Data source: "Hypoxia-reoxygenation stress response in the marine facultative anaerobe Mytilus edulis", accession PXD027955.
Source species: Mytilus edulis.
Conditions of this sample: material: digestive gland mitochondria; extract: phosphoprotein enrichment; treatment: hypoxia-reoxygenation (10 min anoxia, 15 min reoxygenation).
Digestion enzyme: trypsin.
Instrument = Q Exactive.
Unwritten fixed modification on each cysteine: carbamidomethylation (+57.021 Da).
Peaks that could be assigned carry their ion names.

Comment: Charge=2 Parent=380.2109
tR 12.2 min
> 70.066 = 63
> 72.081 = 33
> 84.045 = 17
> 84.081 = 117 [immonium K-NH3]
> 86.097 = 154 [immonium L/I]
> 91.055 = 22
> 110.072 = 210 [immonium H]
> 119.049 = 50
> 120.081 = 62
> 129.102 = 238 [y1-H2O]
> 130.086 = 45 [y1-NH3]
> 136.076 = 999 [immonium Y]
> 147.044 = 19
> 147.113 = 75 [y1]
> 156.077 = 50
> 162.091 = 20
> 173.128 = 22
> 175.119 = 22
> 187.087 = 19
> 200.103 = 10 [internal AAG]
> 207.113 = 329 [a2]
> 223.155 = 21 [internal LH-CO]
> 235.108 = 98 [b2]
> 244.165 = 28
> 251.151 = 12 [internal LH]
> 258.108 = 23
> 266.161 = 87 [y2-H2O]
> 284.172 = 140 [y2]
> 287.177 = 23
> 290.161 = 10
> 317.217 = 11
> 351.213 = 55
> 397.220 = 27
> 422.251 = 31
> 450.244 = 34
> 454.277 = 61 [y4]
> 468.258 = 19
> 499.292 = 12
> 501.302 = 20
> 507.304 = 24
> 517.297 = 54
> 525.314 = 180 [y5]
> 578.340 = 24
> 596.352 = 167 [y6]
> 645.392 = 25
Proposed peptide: YAAGLHK (prob. 99%)
PTMs: none | Mass error: -0.4 ppm | Intensity explained: 78% | Bond coverage: 5 of 6 | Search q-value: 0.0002 | Measured neutral mass: 758.407 Da | Stretches of unproven order: G4-L5